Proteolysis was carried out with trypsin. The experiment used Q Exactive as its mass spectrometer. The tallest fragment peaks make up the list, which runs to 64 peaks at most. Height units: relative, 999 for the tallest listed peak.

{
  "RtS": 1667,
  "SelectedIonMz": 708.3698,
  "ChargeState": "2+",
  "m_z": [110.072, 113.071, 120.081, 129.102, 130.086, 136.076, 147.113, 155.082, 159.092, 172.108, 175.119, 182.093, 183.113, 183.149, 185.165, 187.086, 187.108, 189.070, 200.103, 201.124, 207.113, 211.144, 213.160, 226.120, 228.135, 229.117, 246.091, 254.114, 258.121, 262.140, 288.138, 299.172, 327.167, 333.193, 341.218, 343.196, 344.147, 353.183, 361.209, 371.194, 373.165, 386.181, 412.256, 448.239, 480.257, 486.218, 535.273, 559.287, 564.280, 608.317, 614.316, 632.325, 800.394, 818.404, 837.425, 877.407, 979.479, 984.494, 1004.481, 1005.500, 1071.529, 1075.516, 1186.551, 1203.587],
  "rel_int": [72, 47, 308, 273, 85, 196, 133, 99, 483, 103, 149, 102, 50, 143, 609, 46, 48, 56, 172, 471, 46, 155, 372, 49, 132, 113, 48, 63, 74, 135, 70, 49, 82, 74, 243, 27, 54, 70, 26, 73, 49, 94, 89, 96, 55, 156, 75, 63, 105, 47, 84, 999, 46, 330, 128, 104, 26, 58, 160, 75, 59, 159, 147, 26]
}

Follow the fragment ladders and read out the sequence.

Precursor neutral mass is 1414.725 Da (m/z 708.3698, charge state 2+).

y series (read from the C-terminus; start 19.018, water plus a proton):
y1 147.113: +128.095 = K
y2 262.140: +115.027 = D
y3 361.209: +99.069 = V
y4 448.239: +87.030 = S
y5 535.273: +87.034 = S
y6 632.325: +97.052 = P
y7 818.404: +186.079 = W
y8 1004.481: +186.077 = W
y9 1075.516: +71.035 = A
y10 1203.587: +128.071 = Q
What remains between the final y ion and the whole peptide (MH+)? 212.15 = possibly L/I + V

b series, read from the N-terminus, beginning at a proton (1.007):
b2 213.160: +212.153 = possibly L/I + V
b3 341.218: +128.058 = Q
b4 412.256: +71.038 = A

These steps get as far as [212.153]QAWWPSSVDK, leaving the gaps open.

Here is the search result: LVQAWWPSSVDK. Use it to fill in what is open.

Gap 212.153 -> LV (212.152)
Total: 1414.725 Da calculated, 1414.725 Da from the precursor.

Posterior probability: 99%
Assigned peaks:
632.325: y6
185.165: a2
159.092: W immonium
213.160: b2
818.404: y7
129.102: y1-18
341.218: b3
200.103: int(QA)
1004.481: y8
1075.516: y9
486.218: int(PSSVD)
1186.551: y10-17
262.140: y2
147.113: y1
228.135: int(VQ)
172.108: int(QA-28)
448.239: y4
386.181: int(QAW)
412.256: b4
130.086: y1-17
614.316: y6-18
535.273: y5
258.121: int(AW)
371.194: int(PSSV)
373.165: int(WW)
299.172: int(VQA)
187.108: int(SV)
800.394: y7-18
343.196: y3-18
1203.587: y10
361.209: y3
Probably co-isolated: DIDSFTQQFASR (2+), giving y1 175.119, b2 229.117, b3 344.147, y4 480.257, y5 608.317, y7 837.425, y8 984.494